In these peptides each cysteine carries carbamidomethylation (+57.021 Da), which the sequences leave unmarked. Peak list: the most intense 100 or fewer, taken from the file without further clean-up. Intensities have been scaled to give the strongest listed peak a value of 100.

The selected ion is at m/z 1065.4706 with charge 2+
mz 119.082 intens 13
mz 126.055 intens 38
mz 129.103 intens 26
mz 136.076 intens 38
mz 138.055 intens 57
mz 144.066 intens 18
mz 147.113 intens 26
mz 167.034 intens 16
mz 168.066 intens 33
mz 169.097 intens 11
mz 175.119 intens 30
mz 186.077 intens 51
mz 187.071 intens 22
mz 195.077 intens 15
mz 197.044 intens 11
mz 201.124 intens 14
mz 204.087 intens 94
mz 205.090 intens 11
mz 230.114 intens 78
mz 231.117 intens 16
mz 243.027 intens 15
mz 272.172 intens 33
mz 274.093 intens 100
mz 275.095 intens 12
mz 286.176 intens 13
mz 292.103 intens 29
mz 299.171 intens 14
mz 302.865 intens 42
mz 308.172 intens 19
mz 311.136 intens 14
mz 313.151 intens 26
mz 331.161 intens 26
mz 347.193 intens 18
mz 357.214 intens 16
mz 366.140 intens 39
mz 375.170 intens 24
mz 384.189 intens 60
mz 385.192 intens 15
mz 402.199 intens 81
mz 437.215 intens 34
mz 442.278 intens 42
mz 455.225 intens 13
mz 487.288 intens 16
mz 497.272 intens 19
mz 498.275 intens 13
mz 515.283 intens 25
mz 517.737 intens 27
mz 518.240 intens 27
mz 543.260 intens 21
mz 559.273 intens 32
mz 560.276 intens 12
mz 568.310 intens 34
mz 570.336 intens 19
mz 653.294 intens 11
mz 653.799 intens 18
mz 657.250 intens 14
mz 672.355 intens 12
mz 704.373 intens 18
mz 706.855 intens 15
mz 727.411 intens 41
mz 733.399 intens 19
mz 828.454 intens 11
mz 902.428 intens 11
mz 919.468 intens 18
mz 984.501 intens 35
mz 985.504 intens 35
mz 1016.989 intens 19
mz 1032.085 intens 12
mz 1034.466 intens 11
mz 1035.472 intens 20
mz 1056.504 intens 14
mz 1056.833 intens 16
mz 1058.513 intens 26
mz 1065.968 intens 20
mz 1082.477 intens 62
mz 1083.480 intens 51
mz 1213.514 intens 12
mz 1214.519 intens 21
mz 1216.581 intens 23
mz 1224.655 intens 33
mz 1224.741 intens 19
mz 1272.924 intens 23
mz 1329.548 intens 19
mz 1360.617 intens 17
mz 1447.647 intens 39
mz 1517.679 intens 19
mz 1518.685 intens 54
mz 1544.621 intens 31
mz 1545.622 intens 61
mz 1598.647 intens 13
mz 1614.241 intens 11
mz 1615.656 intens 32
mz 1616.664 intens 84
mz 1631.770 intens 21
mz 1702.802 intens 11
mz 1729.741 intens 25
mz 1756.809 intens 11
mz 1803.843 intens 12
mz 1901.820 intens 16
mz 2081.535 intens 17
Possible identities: {"TQTAIASEDMPNTLT[+79.9663]EAEK": "99%"}
Modifications: phosphorylation on T15; Theoretical neutral mass: 2128.9235 Da; Precursor mass error: +1.5 ppm; Explained intensity: 33%; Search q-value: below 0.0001; Taxon: Homo sapiens
Annotated peaks: 129.103 y(1)-18, 147.113 y(1), 230.114 b(2), 231.117 b(2) iso1, 286.176 TAI internal, 313.151 b(3)-18, 331.161 b(3), 347.193 y(3), 357.214 TAIA internal, 384.189 b(4)-18, 385.192 b(4)-18 iso1, 402.199 b(4), 487.288 a(5), 497.272 b(5)-18, 498.275 b(5)-18 iso1, 515.283 b(5), 559.273 y(5)-98, 560.276 y(5)-98 iso1, 568.310 b(6)-18, 657.250 y(5), 672.355 y(6)-98, 984.501 y(9)-98, 985.504 y(9)-98 iso1, 1082.477 y(9), 1083.480 y(9) iso1, 1213.514 y(10), 1360.617 b(13), 1517.679 y(14)-98, 1544.621 y(13), 1615.656 y(14), 1756.809 b(17)-98

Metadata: The material is from Homo sapiens. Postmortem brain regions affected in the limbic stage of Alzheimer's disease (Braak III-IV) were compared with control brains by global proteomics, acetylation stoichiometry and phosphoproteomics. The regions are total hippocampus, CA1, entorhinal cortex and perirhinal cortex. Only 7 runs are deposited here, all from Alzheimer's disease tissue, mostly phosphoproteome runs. Sample conditions: material: brain tissue, entorhinal cortex; clinical group: Alzheimer's disease (Braak stage III-IV); extract: Fe(III)-IMAC phosphopeptide enrichment. The digest was prepared with trypsin. Instrument: Q Exactive HF; fragmentation: HCD.